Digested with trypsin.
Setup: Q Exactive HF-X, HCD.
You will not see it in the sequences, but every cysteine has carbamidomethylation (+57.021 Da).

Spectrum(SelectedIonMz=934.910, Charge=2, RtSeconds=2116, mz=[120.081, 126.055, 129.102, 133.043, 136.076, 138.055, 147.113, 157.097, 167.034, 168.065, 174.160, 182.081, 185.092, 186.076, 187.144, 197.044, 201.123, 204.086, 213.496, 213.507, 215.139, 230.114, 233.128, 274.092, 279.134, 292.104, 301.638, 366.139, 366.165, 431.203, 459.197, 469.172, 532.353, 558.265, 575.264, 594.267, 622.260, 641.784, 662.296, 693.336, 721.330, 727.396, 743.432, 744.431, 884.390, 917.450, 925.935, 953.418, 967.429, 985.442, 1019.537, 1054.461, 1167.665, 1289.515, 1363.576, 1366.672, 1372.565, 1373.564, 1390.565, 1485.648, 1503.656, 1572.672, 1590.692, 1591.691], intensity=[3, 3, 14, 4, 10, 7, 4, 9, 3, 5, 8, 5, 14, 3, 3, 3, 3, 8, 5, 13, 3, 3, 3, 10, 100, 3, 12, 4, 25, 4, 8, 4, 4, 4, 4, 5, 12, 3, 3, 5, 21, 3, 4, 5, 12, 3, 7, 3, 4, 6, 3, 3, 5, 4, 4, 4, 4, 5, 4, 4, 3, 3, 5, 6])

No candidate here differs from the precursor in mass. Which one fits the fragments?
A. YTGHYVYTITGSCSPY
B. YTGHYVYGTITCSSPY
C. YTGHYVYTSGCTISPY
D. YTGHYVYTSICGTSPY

C
Matches among the b and y ions: 10 for A, 10 for B, 12 for C and 10 for D.

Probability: 99%
Ions assigned:
- imm. C(cam), 133.043
- imm. Y, 136.076
- internal SP-CO, 157.097
- y1, 182.081
- internal SP, 185.092
- internal TI-CO, 187.144
- internal IS, 201.123
- internal TI, 215.139
- y2, 279.134
- y3, 366.165
- a4, 431.203
- b4, 459.197
- a5, 594.267
- b5, 622.260
- a6, 693.336
- b6, 721.330
- b7, 884.390
- b8-H2O, 967.429
- b8, 985.442
- b9-H2O, 1054.461
- b11, 1289.515
- b12-H2O, 1372.565
- b12-H2O isotope, 1373.564
- b12, 1390.565
- b13-H2O, 1485.648
- b13, 1503.656
- b14-H2O, 1572.672
- b14, 1590.692
- b14 isotope, 1591.691